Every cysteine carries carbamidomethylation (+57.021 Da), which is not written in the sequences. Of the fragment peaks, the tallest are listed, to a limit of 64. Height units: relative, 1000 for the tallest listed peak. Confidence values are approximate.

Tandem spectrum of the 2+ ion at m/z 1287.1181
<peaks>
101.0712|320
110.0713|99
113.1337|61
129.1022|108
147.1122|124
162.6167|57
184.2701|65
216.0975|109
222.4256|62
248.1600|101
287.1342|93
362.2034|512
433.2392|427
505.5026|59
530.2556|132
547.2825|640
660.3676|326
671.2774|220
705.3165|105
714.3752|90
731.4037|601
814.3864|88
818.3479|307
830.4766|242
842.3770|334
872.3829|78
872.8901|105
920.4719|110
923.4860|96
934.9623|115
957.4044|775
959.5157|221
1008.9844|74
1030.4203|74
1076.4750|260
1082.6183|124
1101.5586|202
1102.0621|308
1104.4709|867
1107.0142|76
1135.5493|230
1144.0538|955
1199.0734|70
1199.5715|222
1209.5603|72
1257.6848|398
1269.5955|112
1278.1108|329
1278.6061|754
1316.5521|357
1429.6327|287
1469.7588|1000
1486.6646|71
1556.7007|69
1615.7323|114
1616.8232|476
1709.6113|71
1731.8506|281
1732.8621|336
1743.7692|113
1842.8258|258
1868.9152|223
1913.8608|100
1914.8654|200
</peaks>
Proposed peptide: ASQPSSFHDFPDLGQEVALNANTK
Reliability: high
Other candidates: none found
Calculated mass: 2572.2194 Da; Mass error: +0.9 ppm; Intensity explained: 87%; Cleavages seen: 17 of 23; From protein: Apolipoprotein B-100 (APOB, P04114); Residues whose order the peaks leave open: A1-Q3, P4-F7, P11-D12
What each peak is: 147.1122 -> y(1)+ | 248.1600 -> y(2)+ | 362.2034 -> y(3)+ | 433.2392 -> y(4)+ | 547.2825 -> y(5)+ | 660.3676 -> y(6)+ | 731.4037 -> y(7)+ | 830.4766 -> y(8)+ | 959.5157 -> y(9)+ | 1257.6848 -> y(12)+ | 1469.7588 -> y(14)+ | 1616.8232 -> y(15)+ | 1731.8506 -> y(16)+ | 1868.9152 -> y(17)+ | 934.9623 -> y(17)++ | 1144.0538 -> y(21)++ | 287.1342 -> b(3)+ | 705.3165 -> b(7)+ | 842.3770 -> b(8)+ | 957.4044 -> b(9)+ | 1104.4709 -> b(10)+ | 1316.5521 -> b(12)+ | 1429.6327 -> b(13)+ | 1486.6646 -> b(14)+ | 1743.7692 -> b(16)+ | 872.3829 -> b(16)++ | 1842.8258 -> b(17)+ | 1913.8608 -> b(18)+ | 129.1022 -> y(1)-H2O+ | 530.2556 -> y(5)-NH3+ | 714.3752 -> y(7)-NH3+ | 1135.5493 -> y(21)-NH3++ | 1199.0734 -> y(22)-H2O++ | 1199.5715 -> y(22)-NH3++ | 814.3864 -> a(8)+ | 1076.4750 -> a(10)+ | 1278.1108 -> parent-H2O++ | 1278.6061 -> parent-NH3++ | 216.0975 -> SQ internal | 671.2774 -> PSSFHD internal | 101.0712 -> imm. Q | 110.0713 -> imm. H | 872.8901 -> b(16)++ isotope | 1732.8621 -> y(16)+ isotope | 1914.8654 -> b(18)+ isotope

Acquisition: The sample material stems from Homo sapiens. The data were collected using HCD fragmentation.